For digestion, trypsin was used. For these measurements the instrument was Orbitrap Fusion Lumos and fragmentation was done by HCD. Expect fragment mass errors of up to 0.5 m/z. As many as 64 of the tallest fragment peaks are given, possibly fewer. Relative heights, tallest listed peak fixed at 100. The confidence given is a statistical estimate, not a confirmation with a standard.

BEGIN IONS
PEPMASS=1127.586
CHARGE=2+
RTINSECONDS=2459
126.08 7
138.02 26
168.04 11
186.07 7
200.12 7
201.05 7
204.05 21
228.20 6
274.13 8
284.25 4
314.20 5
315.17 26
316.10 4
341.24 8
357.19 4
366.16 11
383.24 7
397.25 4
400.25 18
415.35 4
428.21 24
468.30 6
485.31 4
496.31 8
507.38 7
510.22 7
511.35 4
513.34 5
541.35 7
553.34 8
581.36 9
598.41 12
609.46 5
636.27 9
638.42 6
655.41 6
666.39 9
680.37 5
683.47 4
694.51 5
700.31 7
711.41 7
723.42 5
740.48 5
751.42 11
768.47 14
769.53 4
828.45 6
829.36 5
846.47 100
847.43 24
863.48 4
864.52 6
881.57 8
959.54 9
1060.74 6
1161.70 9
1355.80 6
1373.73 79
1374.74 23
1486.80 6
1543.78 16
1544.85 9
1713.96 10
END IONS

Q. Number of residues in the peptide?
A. It has 21 residues.

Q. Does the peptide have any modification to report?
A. No, none.

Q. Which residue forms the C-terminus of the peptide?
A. Residue: lysine (K).

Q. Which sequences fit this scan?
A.
* AENIIGLGLPDTTIPIECQEK, probability 99%

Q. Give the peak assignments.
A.
m/z 846.47: y7
m/z 1373.73: y12
m/z 315.17: b3
m/z 428.21: b4
m/z 847.43: y7 isotope
m/z 1374.74: y12 isotope
m/z 400.25: a4
m/z 1543.78: y14
m/z 768.47: b8
m/z 598.41: b6
m/z 751.42: b8-NH3
m/z 1713.96: y16
m/z 1161.70: y10
m/z 1544.85: y14 isotope
m/z 959.54: y8
m/z 636.27: y5
m/z 581.36: b6-NH3
m/z 881.57: b9
m/z 541.35: b5
m/z 711.41: b7
m/z 507.38: y4
m/z 1486.80: y13
m/z 828.45: y7-H2O
m/z 1355.80: y12-H2O
m/z 1060.74: y9
m/z 864.52: b9-NH3
m/z 740.48: a8
m/z 694.51: b7-NH3
m/z 513.34: a5
m/z 863.48: b9-H2O
m/z 769.53: b8 isotope
m/z 683.47: a7

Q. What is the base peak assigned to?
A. m/z: 846.47 | Ion: y7 | Description: the last 7 residues (PIECQEK), charge 1+

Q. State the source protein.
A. Titin (Ttn, A2ASS6), residues 19273 to 19293.

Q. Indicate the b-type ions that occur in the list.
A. b3, b4, b5, b6, b7, b8 and b9.

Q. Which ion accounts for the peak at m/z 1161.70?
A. m/z 1161.70: y10, the last 10 residues (TTIPIECQEK), charge 1+.